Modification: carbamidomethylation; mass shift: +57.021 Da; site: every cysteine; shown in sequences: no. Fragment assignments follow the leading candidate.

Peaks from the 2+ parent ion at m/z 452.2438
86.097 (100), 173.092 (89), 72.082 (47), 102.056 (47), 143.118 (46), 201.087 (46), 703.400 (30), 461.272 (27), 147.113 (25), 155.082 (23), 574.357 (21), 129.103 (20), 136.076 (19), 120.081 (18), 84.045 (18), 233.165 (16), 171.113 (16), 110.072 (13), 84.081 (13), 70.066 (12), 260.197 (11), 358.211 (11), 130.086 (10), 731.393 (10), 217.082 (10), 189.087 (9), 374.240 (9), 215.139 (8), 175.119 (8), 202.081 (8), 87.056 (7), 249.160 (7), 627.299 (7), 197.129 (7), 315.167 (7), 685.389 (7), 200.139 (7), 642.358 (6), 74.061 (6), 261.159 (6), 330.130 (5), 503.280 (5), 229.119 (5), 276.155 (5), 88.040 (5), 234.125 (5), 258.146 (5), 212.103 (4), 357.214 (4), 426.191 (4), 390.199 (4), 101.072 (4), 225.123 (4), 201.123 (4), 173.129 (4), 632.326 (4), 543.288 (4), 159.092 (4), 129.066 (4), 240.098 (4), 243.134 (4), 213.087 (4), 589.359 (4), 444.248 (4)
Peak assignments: Imm-E-H2O at 84.05, Imm-K-NH3 at 84.08, Imm-L/I at 86.10, Imm-N at 87.06, Imm-E at 102.06, y1-H2O at 129.10, y1-NH3 at 130.09, y1 at 147.11, a2 at 173.09, int LS-CO at 173.13, b2 at 201.09, int LS at 201.12, int SN at 202.08, int EL-CO at 215.14, int EL-H2O at 225.12, int EL at 243.13, y2 at 260.20, int LSN at 315.17, b3 at 330.13, y3-NH3 at 357.21, y3 at 374.24, y4-NH3 at 444.25, y4 at 461.27, y5 at 574.36, y6-H2O at 685.39, y6 at 703.40
First choice: AEELSNLK [0.99]
PTMs: none
Elemental formula: C38H66N10O15
Precursor error: +2.4 ppm
Matched intensity: 58%
Cleavages seen: 6 of 7
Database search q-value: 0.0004
Measured neutral mass: 902.473 Da
Stretches of unproven order: A1-E2

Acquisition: Protein cleavage by trypsin. These are HCD spectra.